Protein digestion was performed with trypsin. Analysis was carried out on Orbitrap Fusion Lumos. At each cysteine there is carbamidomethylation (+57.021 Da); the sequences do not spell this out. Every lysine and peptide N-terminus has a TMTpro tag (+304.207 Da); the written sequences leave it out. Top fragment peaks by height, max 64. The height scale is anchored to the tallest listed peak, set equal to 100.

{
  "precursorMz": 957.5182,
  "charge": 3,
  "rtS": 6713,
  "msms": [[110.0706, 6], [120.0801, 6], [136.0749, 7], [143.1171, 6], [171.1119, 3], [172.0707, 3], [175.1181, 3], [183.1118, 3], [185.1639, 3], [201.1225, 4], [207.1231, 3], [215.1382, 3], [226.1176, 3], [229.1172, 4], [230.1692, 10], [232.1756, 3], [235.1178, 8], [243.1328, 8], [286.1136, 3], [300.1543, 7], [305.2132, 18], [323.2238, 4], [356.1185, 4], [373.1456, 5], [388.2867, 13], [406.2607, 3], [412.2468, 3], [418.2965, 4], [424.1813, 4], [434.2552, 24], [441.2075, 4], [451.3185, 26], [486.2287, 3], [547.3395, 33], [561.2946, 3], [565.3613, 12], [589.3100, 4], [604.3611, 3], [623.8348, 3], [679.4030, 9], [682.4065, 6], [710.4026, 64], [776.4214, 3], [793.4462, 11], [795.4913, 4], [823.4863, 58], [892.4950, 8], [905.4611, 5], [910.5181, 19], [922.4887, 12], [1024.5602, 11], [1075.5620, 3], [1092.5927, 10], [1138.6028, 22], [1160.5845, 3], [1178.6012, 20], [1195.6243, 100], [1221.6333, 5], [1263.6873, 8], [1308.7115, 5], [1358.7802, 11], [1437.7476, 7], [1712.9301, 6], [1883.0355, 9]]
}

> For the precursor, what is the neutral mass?
Result 2869.533 Da; calc: (m/z − 1.00728) × 3.

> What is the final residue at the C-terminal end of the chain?
K, lysine.

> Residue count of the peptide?
20 residues long.

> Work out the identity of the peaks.
- 451.3185: y1 +K
- 565.3613: y2 +N
- 679.4030: y3 +N
- 793.4462: y4 +N
- 922.4887: y5 +E
- 1092.5927: y7 +GL
- 1221.6333: y8 +E
- 434.2552: b1 +E
- 547.3395: b2 +L
- 710.4026: b3 +Y
- 823.4863: b4 +L
- 910.5181: b5 +S
- 1024.5602: b6 +N
- 1138.6028: b7 +N
- 1195.6243: b8 +G
- 1308.7115: b9 +I
- 1437.7476: b10 +E
- 776.4214: y4-NH3
- 905.4611: y5-NH3
- 1075.5620: y7-NH3
- 1178.6012: b8-NH3
- 406.2607: a1
- 682.4065: a3
- 795.4913: a4
- 143.1171: internal GI-CO
- 171.1119: internal GI
- 172.0707: internal NG
- 183.1118: internal LS-H2O
- 201.1225: internal LS
- 215.1382: internal IE-CO
- 229.1172: internal EV
- 243.1328: internal IE
- 286.1136: internal NNG
- 300.1543: internal GIE
- 373.1456: internal SNNG
- 136.0749: imm. Y
- 305.2132: intact tag

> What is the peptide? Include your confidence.
#1 ELYLSNNGIEVIEGLENNNK - confident, 99%

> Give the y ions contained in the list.
y1, y2, y3, y4, y5, y7 and y8.

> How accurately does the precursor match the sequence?
Against the calculated m/z of 957.5179, the error is +0.3 ppm.